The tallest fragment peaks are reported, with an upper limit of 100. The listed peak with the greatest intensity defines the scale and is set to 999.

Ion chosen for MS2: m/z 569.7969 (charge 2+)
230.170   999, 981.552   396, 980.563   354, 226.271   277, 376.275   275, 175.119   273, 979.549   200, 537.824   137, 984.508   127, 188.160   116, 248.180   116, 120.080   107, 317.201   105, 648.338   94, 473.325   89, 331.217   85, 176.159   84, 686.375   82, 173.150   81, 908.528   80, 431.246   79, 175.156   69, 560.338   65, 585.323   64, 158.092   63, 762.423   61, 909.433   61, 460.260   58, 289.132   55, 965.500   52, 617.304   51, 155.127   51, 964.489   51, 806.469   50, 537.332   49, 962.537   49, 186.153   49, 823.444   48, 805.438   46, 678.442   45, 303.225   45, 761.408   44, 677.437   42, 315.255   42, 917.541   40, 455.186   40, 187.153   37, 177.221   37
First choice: (+229.16)-SNPGTFMR 95%
PTMs: a TMT 6/10/11-plex tag on the N-terminus; Formula: C46[13C]4H80N13[15N]O14S; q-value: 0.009; Protein match: A-kinase anchor protein 8 (AKAP8, O43823); Protein's organism: Homo sapiens; Precursor neutral mass: 1137.579 Da
Marked peaks: y1 175.119, b1 317.201, b2 431.246, b4 585.323, b5 686.375, b7 964.489, y1-NH3 158.092, y2-NH3 289.132, Imm-F 120.080, tag ion 230.170, b7 13C 965.500

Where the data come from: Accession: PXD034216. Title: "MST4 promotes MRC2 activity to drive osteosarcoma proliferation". Species: Homo sapiens. Recorded for this sample: strain: SaOS-2; material: osteosarcoma cells; tmt mix: MST4 overexpression and empty vector control, three replicates each. Digestion enzyme: trypsin. Which instrument and fragmentation? Orbitrap Fusion and HCD.